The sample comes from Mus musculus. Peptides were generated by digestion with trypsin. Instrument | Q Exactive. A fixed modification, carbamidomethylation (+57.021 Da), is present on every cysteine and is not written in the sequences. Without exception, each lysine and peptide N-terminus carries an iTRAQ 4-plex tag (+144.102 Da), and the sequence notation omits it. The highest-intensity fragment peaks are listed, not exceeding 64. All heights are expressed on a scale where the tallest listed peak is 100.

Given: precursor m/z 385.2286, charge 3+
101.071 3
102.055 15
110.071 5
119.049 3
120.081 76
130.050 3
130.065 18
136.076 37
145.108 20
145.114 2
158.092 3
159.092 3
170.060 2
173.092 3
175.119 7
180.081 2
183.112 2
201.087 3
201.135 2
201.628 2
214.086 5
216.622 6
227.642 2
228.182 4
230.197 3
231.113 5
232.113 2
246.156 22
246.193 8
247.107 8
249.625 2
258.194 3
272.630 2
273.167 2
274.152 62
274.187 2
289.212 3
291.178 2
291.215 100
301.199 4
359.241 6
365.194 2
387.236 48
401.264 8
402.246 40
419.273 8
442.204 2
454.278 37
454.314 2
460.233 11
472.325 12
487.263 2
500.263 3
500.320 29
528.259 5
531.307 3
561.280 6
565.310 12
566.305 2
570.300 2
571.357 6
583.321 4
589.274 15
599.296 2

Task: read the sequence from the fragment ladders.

Charge 3+ and m/z 385.2286 put the neutral mass of the precursor at 1152.664 Da.

The y ladder begins at 19.018 (water plus a proton) and is read from the C-terminus:
y1 291.215: +272.197 = K(+144.10)
y2 454.278: +163.063 = Y
y3 583.321: +129.043 = E
Subtracting the last y ion from MH+: 570.35 = an unassigned stretch

b-ion ladder, read starting at the N-terminus, from a single proton (1.007):
b1 274.152: +273.145 = E with the terminal +144.10
b2 387.236: +113.084 = L/I
b3 500.320: +113.084 = L/I
b4 571.357: +71.037 = A
Whole peptide (MH+, less water) minus the last b ion: 564.30 = an unassigned stretch

This spectrum was matched to ELLAEYK, which has a computed mass of 1152.663 Da. Note that the steps do not separate L from I.

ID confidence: secure
Ion assignments:
immonium E: 102.06
immonium Y: 136.08
tag ion: 145.11
internal AE-CO: 173.09
internal AE: 201.09
y(2)++: 227.64
a(1)+: 246.16
b(1)+: 274.15
y(1)-NH3+: 274.19
y(1)+: 291.22
a(2)+: 359.24
b(2)+: 387.24
y(2)+: 454.28
a(3)+: 472.33
b(3)+: 500.32
y(3)-H2O+: 565.31
b(4)+: 571.36
y(3)+: 583.32